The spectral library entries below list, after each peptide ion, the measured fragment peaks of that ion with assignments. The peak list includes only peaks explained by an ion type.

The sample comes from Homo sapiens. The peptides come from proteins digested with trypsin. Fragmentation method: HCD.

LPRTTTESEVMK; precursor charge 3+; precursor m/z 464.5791
102.055	193	E immonium
104.053	104	M immonium
129.102	575	y1-H2O
130.086	253	y1-NH3
147.113	410	y1
278.153	292	y2
316.150	79	internal-SEV
377.222	144	y3
569.340	83	b5
591.300	62	y10 2+
593.299	261	y5
630.813	117	y11-H2O 2+
639.821	999	y11 2+
670.385	55	b6
686.342	93	internal-PRTTTE
722.337	122	y6
Conf.: almost certain

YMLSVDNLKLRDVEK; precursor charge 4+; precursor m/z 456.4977
102.055	117	E immonium
104.053	204	M immonium
129.102	515	y1-H2O
130.086	440	y1-NH3
136.076	999	Y immonium
147.113	313	y1
267.115	508	a2
295.111	107	b2
343.159	96	internal-DNL
500.813	80	y8 2+
557.831	240	y9 2+
615.345	321	y10 2+
664.879	260	y11 2+
708.394	725	y12 2+
741.429	69	y6-H2O
759.429	77	y6
764.935	90	y13 2+
887.525	73	y7
Conf.: almost certain

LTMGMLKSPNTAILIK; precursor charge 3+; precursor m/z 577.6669
104.053	435	M immonium
129.102	999	y1-H2O
130.086	253	y1-NH3
147.113	477	y1
187.144	610	y3 2+
189.069	180	internal-MG
197.128	219	b2-H2O
199.181	67	internal-IL-CO
215.139	481	b2
227.175	68	internal-IL
242.185	210	y2-H2O
260.196	243	y2
290.117	93	internal-TMG
320.109	245	internal-MGM
373.280	156	y3
435.277	79	y8 2+
486.365	86	y4
497.270	73	internal-PNTAI
542.840	145	y10 2+
610.353	69	internal-PNTAIL
693.412	384	y13 2+
758.932	353	y14 2+
809.456	221	y15 2+
869.545	335	y8
938.573	95	y9-H2O
956.575	528	y9
1084.677	185	y10
Conf.: almost certain